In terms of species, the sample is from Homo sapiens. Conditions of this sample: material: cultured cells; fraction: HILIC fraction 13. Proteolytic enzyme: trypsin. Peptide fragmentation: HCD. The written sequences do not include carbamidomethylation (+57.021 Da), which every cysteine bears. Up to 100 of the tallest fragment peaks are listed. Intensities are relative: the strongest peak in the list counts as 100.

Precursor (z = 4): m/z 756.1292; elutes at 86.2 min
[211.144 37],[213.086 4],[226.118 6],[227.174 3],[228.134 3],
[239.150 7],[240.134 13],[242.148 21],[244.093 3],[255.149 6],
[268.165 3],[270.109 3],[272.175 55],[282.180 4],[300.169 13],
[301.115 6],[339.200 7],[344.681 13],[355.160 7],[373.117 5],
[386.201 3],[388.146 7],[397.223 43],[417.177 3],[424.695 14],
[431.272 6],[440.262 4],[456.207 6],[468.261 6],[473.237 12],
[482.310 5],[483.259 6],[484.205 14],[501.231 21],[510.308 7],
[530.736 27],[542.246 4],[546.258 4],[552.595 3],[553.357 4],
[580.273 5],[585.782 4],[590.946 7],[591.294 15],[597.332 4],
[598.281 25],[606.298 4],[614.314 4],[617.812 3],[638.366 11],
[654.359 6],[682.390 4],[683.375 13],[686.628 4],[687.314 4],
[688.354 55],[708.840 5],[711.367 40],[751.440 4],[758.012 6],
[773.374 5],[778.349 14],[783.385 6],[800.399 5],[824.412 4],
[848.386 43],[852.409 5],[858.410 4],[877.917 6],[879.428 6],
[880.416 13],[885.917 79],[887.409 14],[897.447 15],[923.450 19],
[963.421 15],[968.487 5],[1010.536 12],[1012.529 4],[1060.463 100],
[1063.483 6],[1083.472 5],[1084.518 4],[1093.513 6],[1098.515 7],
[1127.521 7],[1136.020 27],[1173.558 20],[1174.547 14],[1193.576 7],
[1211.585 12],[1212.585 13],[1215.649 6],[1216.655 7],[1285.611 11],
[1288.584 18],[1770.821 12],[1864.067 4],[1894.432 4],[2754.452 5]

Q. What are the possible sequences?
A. GIAPIWISGENIPQEKDIPDCPCGAKR
Confidence in the match: high

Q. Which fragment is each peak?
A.
| m/z | ion |
|---|---|
| 1060.463 | y9 |
| 885.917 | y15++ |
| 272.175 | int(IW-CO) |
| 688.354 | y6 |
| 397.223 | int(PIW) |
| 848.386 | y7 |
| 711.367 | int(PQEKDI) |
| 211.144 | int(PI) |
| 1136.020 | y20++ |
| 530.736 | y9++ |
| 598.281 | int(PQEKD) |
| 501.231 | int(QEKD) |
| 242.148 | b3 |
| 1173.558 | y10 |
| 1288.584 | y11 |
| 591.294 | y5 |
| 963.421 | y8 |
| 424.695 | y7++ |
| 344.681 | y6++ |
| 300.169 | int(IW) |
| 1770.821 | y15 |
| 1285.611 | y22++ |
| 638.366 | b6 |
| 590.946 | y15+++ |
| 510.308 | int(PIWI) |
| 339.200 | b4 |
| 355.160 | int(PQE) |
| 1127.521 | y20-NH3++ |
| 388.146 | int(SGEN) |
| 226.118 | int(PQ) |
| 431.272 | y4 |
| 468.261 | int(APIW) |
| 483.259 | int(PQEK) |
| 301.115 | int(GEN) |
| 654.359 | int(PIWISG) |
| 373.117 | int(PDC) |
| 708.840 | y12++ |
| 282.180 | int(IAP) |
| 751.440 | b7 |
| 213.086 | int(PD) |
| 244.093 | int(EN) |
| 228.134 | int(NI) |
| 386.201 | int(QEK) |

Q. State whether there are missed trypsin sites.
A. Cleavage did not occur after K16 and K26; the total is 2.

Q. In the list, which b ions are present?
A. b3, b4, b6 and b7.

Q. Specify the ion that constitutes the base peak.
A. The m/z 1060.463 peak is y9, meaning the last 9 residues (PDCPCGAKR), charge 1+.

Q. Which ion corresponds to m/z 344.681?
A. The peak at m/z 344.681 comes from y6++, that is, the last 6 residues (PCGAKR), charge 2+.